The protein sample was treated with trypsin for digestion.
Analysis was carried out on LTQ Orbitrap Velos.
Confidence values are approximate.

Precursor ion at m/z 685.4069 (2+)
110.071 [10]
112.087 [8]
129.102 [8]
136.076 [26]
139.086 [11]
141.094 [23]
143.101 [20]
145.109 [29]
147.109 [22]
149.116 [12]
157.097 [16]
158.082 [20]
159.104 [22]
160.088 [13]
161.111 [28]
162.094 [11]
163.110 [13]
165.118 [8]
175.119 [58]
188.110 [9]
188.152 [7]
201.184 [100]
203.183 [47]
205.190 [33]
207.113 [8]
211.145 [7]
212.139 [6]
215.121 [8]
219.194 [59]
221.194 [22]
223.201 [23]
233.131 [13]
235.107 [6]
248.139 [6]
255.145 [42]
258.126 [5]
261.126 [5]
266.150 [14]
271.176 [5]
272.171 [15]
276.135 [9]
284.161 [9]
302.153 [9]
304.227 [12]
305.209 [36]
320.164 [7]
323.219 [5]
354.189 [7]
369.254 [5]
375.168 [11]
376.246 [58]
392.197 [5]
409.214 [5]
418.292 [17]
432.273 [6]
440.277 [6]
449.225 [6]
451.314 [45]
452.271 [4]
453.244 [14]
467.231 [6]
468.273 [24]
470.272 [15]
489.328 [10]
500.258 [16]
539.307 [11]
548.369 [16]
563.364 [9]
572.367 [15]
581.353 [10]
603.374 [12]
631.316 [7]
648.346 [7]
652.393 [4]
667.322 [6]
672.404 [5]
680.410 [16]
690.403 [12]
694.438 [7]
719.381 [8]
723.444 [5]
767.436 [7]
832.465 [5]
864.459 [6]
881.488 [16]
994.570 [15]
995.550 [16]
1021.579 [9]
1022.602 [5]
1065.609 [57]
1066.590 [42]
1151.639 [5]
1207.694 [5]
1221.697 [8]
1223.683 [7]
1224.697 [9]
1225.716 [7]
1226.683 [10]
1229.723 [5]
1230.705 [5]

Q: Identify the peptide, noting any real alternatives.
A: (itraq8)-ALNSPLPTPR
Certainty: high

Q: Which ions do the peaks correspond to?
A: {"112.09": "imm(R-17)", "175.12": "y1", "255.15": "y2-17", "272.17": "y2", "305.21": "cleaved tag", "376.25": "b1", "453.24": "y4-17", "470.27": "y4", "489.33": "b2", "603.37": "b3", "672.40": "b4-18", "680.41": "y6", "690.40": "b4", "767.44": "y7", "864.46": "y8-17", "881.49": "y8", "994.57": "y9"}

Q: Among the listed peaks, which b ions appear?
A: b1, b2, b3 and b4.

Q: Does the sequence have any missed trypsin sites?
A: Missed sites: 0.